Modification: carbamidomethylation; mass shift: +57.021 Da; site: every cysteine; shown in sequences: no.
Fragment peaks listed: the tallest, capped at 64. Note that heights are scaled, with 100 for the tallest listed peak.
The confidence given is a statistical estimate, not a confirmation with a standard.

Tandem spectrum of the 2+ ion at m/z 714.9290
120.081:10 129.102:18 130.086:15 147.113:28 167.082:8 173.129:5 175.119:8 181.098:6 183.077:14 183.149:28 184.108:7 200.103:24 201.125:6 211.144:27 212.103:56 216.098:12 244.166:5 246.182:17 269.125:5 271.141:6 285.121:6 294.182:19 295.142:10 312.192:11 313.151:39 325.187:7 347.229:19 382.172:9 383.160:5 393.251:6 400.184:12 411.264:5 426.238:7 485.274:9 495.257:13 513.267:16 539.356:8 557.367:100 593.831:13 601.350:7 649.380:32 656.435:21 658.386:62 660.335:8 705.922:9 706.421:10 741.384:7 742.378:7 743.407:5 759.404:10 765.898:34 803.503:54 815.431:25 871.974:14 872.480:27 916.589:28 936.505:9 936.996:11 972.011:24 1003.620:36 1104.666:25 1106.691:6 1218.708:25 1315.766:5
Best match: IPNTSLFVPLTVK
Match confidence: 0.99
Mods: none | Elemental formula: C68H113N15O18 | Mass error: +3.2 ppm | Protein match: ATP-dependent RNA helicase SUPV3L1, mitochondrial (SUPV3L1, Q8IYB8) | Location: 58-70 | Taxon: Homo sapiens
Ion assignments:
y1: 147.113
y2: 246.182
y3: 347.229
y5: 557.367
y6: 656.435
y7: 803.503
y8: 916.589
y9: 1003.620
y10: 1104.666
y11: 1218.708
y12: 1315.766
y12++: 658.386
b2: 211.144
b3: 325.187
b4: 426.238
b5: 513.267
y1-H2O: 129.102
y1-NH3: 130.086
y5-H2O: 539.356
y7-H2O++: 393.251
y11-NH3++: 601.350
y12-H2O++: 649.380
b5-H2O: 495.257
a2: 183.149
a5: 485.274
p-H2O++: 705.922
p-NH3++: 706.421
SL-CO internal: 173.129
PN-CO internal: 184.108
SL internal: 201.125
PN internal: 212.103
NT internal: 216.098
PLT-H2O internal: 294.182
PNT-H2O internal: 295.142
PLT internal: 312.192
PNT internal: 313.151
PNTS internal: 400.184
VPLT internal: 411.264
PNTSLF internal: 660.335
immonium F: 120.081

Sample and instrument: The biological material was derived from Homo sapiens. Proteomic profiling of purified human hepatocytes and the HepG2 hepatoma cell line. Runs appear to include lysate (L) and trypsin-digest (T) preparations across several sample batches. Recorded for this sample: method: Q Exactive, LC-MS/MS. Digestion protease: trypsin. Fragmentation | HCD.